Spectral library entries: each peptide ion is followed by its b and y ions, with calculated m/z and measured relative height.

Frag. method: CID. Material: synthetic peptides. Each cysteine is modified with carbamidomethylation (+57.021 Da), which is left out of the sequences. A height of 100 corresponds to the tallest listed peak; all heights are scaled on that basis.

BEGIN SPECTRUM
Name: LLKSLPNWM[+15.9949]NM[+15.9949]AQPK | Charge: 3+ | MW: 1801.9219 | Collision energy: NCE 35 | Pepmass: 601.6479
227.175; 3% b2
244.166; 33% y2
278.197; 1% b5(2+)
352.673; 3% y6(2+)
355.270; 5% b3
372.224; 4% y3
383.745; 1% b7(2+)
426.191; 6% y7(2+)
442.302; 3% b4
443.261; 9% y4
476.784; 4% b8(2+)
519.231; 24% y8(2+)
550.302; 11% b9(2+)
555.386; 31% b5
576.252; 3% y9(2+)
590.297; 24% y5
607.324; 1% b10(2+)
624.779; 91% y10(2+)
652.439; 2% b6
680.841; 8% b11(2+)
681.321; 8% y11(2+)
704.340; 21% y6
716.360; 13% b12(2+)
724.837; 13% y12(2+)
766.482; 16% b7
780.389; 100% b13(2+)
788.884; 25% y13(2+)
828.915; 3% b14(2+)
845.426; 4% y14(2+)
851.375; 9% y7
952.561; 3% b8
1037.454; 1% y8
1099.597; 2% b9
1151.497; 1% y9
1213.640; 1% b10
1360.675; 1% b11
1431.712; 2% b12
1559.771; 1% b13
END SPECTRUM

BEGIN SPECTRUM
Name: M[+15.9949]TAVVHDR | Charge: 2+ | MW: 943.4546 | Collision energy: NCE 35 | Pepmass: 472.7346
175.119; 15% y1
249.090; 52% b2
263.640; 3% y4(2+)
290.146; 15% y2
313.174; 6% y5(2+)
320.127; 22% b3
328.165; 2% b6(2+)
348.693; 19% y6(2+)
385.679; 10% b7(2+)
399.217; 3% y7(2+)
419.196; 47% b4
427.205; 91% y3
518.264; 25% b5
526.273; 100% y4
625.342; 83% y5
655.323; 12% b6
696.379; 63% y6
770.350; 26% b7
797.426; 7% y7
END SPECTRUM

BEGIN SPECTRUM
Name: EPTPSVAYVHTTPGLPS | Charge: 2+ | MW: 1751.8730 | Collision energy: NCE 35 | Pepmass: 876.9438
316.187; 3% y3
328.150; 2% b3
373.208; 1% y4
405.211; 1% y8(2+)
425.203; 1% b4
454.745; 1% y9(2+)
470.261; 100% y5
512.235; 1% b5
536.277; 1% y10(2+)
541.269; 1% b10(2+)
571.309; 7% y6
591.793; 1% b11(2+)
611.304; 9% b6
621.330; 1% y12(2+)
642.317; 2% b12(2+)
672.356; 5% y7
682.341; 5% b7
713.372; 22% y14(2+)
719.354; 4% b14(2+)
763.896; 7% y15(2+)
775.896; 100% b15(2+)
809.415; 34% y8
812.422; 3% y16(2+)
824.422; 8% b16(2+)
845.404; 7% b8
908.484; 23% y9
944.472; 8% b9
1071.547; 47% y10
1081.531; 6% b10
1142.584; 75% y11
1182.579; 8% b11
1241.652; 10% y12
1283.627; 58% b12
1328.684; 3% y13
1380.679; 1% b13
1425.737; 26% y14
1437.701; 2% b14
1526.785; 2% y15
1550.785; 46% b15
END SPECTRUM

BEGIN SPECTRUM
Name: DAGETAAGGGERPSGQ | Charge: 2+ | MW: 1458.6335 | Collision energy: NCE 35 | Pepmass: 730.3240
204.098; 1% y2
244.093; 1% b3
291.130; 1% y3
373.135; 5% b4
388.183; 45% y4
394.188; 1% y8(2+)
422.699; 1% y9(2+)
458.218; 1% y10(2+)
474.183; 9% b5
493.736; 1% y11(2+)
536.736; 1% b12(2+)
544.260; 36% y12(2+)
544.284; 36% y5
545.220; 24% b6
585.263; 1% b13(2+)
608.781; 3% y13(2+)
616.257; 39% b7
628.779; 7% b14(2+)
637.292; 23% y14(2+)
657.289; 5% b15(2+)
673.279; 30% b8
673.326; 30% y6
730.300; 1% b9
730.348; 1% y7
787.322; 38% b10
787.369; 38% y8
844.391; 100% y9
915.428; 59% y10
916.364; 32% b11
986.465; 30% y11
1072.465; 79% b12
1087.513; 30% y12
1169.518; 1% b13
1216.555; 1% y13
1256.550; 6% b14
1273.577; 1% y14
1313.572; 7% b15
END SPECTRUM

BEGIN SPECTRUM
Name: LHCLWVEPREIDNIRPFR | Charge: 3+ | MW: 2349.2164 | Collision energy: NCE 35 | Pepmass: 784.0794
251.150; 16% b2
288.174; 1% y4(2+)
322.187; 1% y2
344.716; 1% y5(2+)
401.738; 39% y6(2+)
405.210; 2% b6(2+)
411.181; 15% b3
419.240; 5% y3
459.251; 2% y7(2+)
469.731; 2% b7(2+)
515.793; 22% y8(2+)
518.258; 1% b8(2+)
524.265; 6% b4
575.341; 4% y4
580.315; 3% y9(2+)
596.308; 2% b9(2+)
658.365; 3% y10(2+)
660.830; 5% b10(2+)
688.425; 4% y5
706.891; 66% y11(2+)
710.344; 12% b5
771.413; 13% y12(2+)
774.885; 69% b12(2+)
802.468; 8% y6
809.413; 10% b6
888.448; 3% b14(2+)
913.987; 33% y14(2+)
917.495; 3% y7
938.455; 20% b7
970.529; 30% y15(2+)
1030.579; 4% y8
1035.508; 1% b8
1050.544; 100% y16(2+)
1119.073; 1% y17(2+)
1159.622; 3% y9
1191.609; 2% b9
1315.723; 1% y10
1320.652; 5% b10
1412.776; 1% y11
1541.818; 1% y12
1548.763; 14% b12
1662.806; 1% b13
END SPECTRUM